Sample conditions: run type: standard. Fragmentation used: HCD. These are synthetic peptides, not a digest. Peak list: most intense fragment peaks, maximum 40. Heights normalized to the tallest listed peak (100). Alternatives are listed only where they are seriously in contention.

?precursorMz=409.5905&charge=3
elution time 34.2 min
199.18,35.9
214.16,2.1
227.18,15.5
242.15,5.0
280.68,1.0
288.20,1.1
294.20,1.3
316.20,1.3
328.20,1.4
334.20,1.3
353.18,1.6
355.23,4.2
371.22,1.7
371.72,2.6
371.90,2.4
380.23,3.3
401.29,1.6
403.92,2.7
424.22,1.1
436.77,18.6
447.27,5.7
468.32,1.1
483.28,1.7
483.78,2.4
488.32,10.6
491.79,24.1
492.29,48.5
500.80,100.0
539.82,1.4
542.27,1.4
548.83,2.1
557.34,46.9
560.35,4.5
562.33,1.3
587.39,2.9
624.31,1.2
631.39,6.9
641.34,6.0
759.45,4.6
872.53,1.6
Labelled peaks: 447.27 (y4), 560.35 (y5 +L), 280.68 (y5^2), 631.39 (y6 +A), 316.20 (y6^2), 759.45 (y7 +Q), 380.23 (y7^2), 872.53 (y8 +L), 436.77 (y8^2), 500.80 (y9^2 +Q), 334.20 (y9^3), 557.34 (y10^2 +L), 371.90 (y10^3), 227.18 (b2 +LL), 355.23 (b3 +Q), 468.32 (b4 +L), 371.22 (y7-H2O^2), 371.72 (y7-NH3^2), 491.79 (y9-H2O^2), 492.29 (y9-NH3^2), 548.83 (y10-NH3^2), 199.18 (a2), 403.92 (precursor-NH3^3), 214.16 (int. LQ-CO), 242.15 (int. LQ)
Assignment: LLQLQALSRGK (0.99)
Precursor mass error: -0.8 ppm
Bond coverage: 7 of 10
Neutral mass: 1225.750 Da
Order not shown by the fragments: S8-K11